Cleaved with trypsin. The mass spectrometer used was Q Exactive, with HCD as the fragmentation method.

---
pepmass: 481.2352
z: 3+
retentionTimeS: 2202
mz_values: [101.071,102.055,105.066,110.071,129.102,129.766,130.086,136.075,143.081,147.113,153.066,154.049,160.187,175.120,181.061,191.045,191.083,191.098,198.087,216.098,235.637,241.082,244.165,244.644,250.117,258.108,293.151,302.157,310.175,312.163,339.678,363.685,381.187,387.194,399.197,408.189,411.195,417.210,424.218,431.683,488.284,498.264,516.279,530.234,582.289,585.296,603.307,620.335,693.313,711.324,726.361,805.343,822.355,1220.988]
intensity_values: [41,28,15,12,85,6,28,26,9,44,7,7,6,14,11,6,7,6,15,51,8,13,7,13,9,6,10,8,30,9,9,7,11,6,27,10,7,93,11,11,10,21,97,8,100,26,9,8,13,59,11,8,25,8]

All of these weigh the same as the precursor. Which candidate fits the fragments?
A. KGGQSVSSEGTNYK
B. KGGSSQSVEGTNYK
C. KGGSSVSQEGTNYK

Result: C, KGGSSVSQEGTNYK.

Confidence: 0.99
Identified fragments: 101.071 = imm(Q); 102.055 = imm(E); 129.102 = y1-H2O; 130.086 = y1-NH3; 136.075 = imm(Y); 147.113 = y1; 198.087 = internal SQ-H2O; 216.098 = internal SQ; 258.108 = internal QE; 293.151 = y2-NH3; 302.157 = b7++; 310.175 = y2; 312.163 = b4-H2O; 399.197 = b5-H2O; 411.195 = y7-H2O++; 417.210 = b5; 424.218 = y3; 488.284 = a6; 498.264 = b6-H2O; 516.279 = b6; 582.289 = y5; 585.296 = b7-H2O; 603.307 = b7; 693.313 = y6-H2O; 711.324 = y6; 822.355 = y7-NH3